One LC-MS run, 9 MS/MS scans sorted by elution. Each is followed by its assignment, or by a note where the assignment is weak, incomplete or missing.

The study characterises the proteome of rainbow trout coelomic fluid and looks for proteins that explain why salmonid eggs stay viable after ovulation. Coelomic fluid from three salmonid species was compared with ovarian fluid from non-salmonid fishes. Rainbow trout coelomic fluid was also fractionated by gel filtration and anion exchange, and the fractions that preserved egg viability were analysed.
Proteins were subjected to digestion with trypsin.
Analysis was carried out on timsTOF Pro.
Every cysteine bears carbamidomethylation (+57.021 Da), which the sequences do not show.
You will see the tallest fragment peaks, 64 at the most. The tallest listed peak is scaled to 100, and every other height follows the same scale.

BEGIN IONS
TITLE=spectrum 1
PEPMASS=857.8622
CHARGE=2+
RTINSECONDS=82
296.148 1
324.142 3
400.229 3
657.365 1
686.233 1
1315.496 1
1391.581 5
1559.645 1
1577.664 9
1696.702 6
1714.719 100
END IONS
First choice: HWSCDENEKEPGAR (0.90)
Molecular formula: C70H103N23O26S
Intensity explained: 95%
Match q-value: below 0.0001
Precursor neutral mass: 1713.710 Da
Peaks accounted for: 1714.719 precursor | 1577.664 y13 | 1391.581 y12 | 324.142 b2 | 400.229 y4 | 686.233 b5 | 657.365 y6 | 1315.496 b10 | 296.148 a2 | 1559.645 y13-H2O

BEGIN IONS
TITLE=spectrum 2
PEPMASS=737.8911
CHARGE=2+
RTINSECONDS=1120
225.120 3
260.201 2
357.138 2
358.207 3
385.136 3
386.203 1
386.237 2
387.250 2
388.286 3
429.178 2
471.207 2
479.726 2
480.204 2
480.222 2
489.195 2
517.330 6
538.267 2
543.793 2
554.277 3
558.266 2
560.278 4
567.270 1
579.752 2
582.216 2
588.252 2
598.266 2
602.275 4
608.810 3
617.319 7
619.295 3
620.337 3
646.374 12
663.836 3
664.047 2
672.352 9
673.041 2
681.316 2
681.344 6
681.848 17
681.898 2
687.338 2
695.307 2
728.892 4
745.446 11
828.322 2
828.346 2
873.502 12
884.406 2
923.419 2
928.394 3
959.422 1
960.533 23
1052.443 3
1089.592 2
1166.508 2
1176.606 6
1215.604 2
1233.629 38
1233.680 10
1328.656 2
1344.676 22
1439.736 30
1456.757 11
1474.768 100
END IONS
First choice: LQGSESQVEELKK (0.99)
Molecular formula: C62H107N17O24
Intensity explained: 63%
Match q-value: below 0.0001
Precursor neutral mass: 1473.768 Da
Peaks accounted for: 1474.768 precursor | 1233.629 y11 | 960.533 y8 | 1344.676 y12-NH3 | 646.374 y5 | 873.502 y7 | 745.446 y6 | 617.319 y11^2 | 681.344 y12^2 | 517.330 y4 | 1176.606 y10 | 602.275 b6 | 728.892 precursor-H2O^2 | 388.286 y3 | 608.810 y11-NH3^2 | 225.120 b2-NH3 | 358.207 a4 | 1215.604 y11-H2O | 1328.656 b12 | 386.203 b4

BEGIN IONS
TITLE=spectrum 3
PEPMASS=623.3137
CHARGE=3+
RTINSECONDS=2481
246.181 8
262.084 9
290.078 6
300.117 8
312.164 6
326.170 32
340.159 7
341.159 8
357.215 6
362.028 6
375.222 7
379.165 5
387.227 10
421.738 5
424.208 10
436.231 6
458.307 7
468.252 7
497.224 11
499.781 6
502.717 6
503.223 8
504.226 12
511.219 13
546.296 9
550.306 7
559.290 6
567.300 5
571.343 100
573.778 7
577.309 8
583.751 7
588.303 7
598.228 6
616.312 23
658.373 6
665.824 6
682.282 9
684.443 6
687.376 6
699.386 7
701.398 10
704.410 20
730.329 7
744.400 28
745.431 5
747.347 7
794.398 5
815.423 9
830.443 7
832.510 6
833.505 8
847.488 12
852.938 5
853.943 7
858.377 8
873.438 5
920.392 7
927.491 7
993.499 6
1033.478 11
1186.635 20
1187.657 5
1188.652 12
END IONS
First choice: YTCEKPGGQYIPVEVK (0.75); YTCEKPGGQYLPVEVK (0.15)
I/L variants: identical fragment masses.
Precursor neutral mass: 1866.919 Da
Peaks accounted for, assuming the first: 571.343 y5 | 326.170 internal-PVE | 1186.635 y11 | 511.219 b9^2 | 847.488 y7 | 682.282 b5 | 503.223 internal-PGGQY | 246.181 y2 | 340.159 internal-PGGQ | 375.222 y3 | 747.347 b13^2 | 583.751 b10-H2O^2 | 502.717 b9-NH3^2 | 357.215 y3-H2O | 852.938 y15^2

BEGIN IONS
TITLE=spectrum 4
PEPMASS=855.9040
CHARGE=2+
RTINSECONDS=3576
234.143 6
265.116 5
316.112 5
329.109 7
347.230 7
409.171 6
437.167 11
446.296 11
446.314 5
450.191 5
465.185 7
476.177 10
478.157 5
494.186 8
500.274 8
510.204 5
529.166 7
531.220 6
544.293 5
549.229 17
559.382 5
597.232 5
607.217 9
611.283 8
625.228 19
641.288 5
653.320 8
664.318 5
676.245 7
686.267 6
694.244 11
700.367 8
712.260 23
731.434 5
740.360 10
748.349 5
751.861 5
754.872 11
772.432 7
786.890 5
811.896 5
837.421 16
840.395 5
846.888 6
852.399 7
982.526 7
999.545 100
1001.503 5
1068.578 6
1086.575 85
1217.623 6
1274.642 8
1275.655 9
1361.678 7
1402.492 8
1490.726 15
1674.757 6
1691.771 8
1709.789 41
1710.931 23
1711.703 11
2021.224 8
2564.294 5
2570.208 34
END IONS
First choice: SDFSGMSPNNDLVLSK (0.99)
Molecular formula: C72H115N19O27S
Intensity explained: 55%
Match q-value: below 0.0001
Precursor neutral mass: 1709.793 Da
Peaks accounted for: 999.545 y9 | 1086.575 y10 | 712.260 b7 | 625.228 b6 | 1490.726 y14-H2O | 694.244 b7-H2O | 754.872 y14^2 | 446.296 y4 | 437.167 b4 | 476.177 b5-H2O | 607.217 b6-H2O | 1275.655 y12 isotope | 500.274 y9^2 | 1274.642 y12 | 653.320 internal-PNNDLV | 494.186 b5 | 347.230 y3 | 982.526 y9-NH3 | 1361.678 y13 | 846.888 precursor-H2O^2 | 1217.623 y11 | 409.171 a4 | 1068.578 y10-H2O | 234.143 y2 | 559.382 y5 | 597.232 a6

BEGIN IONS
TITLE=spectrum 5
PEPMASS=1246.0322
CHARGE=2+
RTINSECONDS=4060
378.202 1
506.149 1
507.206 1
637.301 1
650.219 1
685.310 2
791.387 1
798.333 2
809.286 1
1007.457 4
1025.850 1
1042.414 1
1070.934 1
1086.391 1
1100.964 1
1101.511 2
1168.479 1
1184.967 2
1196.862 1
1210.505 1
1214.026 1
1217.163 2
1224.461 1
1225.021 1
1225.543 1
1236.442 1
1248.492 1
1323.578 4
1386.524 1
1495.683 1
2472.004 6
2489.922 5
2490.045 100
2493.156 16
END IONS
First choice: YQCTCLDGAVGCVPLCSM(ox)DIR (0.60)
Precursor neutral mass: 2490.050 Da
Peaks accounted for: 1007.457 y8 | 1323.578 y11 | 637.301 y5 | 1168.479 b10 | 1214.026 precursor-CH4SO^2 | 809.286 b6-NH3

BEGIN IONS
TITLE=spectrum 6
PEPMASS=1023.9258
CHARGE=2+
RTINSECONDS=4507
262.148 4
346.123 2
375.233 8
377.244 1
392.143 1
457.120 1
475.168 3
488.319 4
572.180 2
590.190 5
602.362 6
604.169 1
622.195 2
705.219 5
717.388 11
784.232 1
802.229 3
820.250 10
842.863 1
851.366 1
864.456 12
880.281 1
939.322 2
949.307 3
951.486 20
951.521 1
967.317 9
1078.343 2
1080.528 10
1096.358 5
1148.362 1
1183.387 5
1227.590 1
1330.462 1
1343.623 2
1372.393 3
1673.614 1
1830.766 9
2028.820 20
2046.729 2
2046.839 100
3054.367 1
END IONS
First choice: SEEEDDDFESFDNIISR (0.99)
Molecular formula: C85H123N21O38
Intensity explained: 86%
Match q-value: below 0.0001
Precursor neutral mass: 2045.837 Da
Peaks accounted for: 2046.839 precursor | 951.486 y8 | 864.456 y7 | 717.388 y6 | 1080.528 y9 | 820.250 b7 | 1830.766 y15 | 967.317 b8 | 375.233 y3 | 602.362 y5 | 590.190 b5 | 705.219 b6 | 1096.358 b9 | 1183.387 b10 | 488.319 y4 | 262.148 y2 | 949.307 b8-H2O | 475.168 b4 | 802.229 b7-H2O | 1078.343 b9-H2O | 572.180 b5-H2O | 346.123 b3 | 939.322 a8 | 1227.590 y10 | 392.143 internal-DFE | 1330.462 b11 | 851.366 y14^2

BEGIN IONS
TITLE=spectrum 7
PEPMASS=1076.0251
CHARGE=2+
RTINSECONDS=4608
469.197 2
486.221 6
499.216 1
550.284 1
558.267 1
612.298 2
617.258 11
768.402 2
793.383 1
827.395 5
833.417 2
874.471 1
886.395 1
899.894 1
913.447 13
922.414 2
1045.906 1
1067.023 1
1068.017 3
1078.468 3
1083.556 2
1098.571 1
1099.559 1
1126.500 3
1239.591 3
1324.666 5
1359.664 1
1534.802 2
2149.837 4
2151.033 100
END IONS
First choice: QEEVMPLPEPEPVIECVR (0.60)
Precursor neutral mass: 2150.036 Da
Peaks accounted for: 617.258 b5 | 486.221 b4 | 827.395 b7 | 1324.666 y11 | 1534.802 y13 | 833.417 y14^2 | 469.197 b4-NH3 | 1067.023 precursor-H2O^2 | 1098.571 y9

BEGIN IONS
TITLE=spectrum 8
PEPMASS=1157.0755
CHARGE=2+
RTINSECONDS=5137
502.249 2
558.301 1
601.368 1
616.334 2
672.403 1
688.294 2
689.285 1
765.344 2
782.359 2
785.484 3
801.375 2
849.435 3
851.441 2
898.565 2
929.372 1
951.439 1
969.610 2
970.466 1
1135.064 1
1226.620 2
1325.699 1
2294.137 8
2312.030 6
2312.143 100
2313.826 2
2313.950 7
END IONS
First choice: YGQDSSQYQDATAILANVLQK (0.90)
Molecular formula: C100H157N27O36
Intensity explained: 7%
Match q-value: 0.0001
Precursor neutral mass: 2312.136 Da
Peaks accounted for: 785.484 y7 | 969.610 y9 | 898.565 y8 | 672.403 y6 | 929.372 b8 | 601.368 y5
Further peaks fit a co-eluting peptide: ASGNGEATLSVVTLYYALPEEK, charge 2, m/z 1156.58; its peaks: 502.249 y4 | 688.294 b8 | 801.375 b9 | 849.435 y7 | 1325.699 y11

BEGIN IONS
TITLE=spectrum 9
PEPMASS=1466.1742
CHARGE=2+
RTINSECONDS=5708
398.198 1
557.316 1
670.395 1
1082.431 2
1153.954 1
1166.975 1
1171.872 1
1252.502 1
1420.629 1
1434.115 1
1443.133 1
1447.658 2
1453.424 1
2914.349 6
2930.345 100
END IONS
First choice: FPGVVSAVTGGTYGEGLGSIWLDDMDCK (0.60)
Precursor neutral mass: 2930.334 Da
Peaks accounted for: 1082.431 y8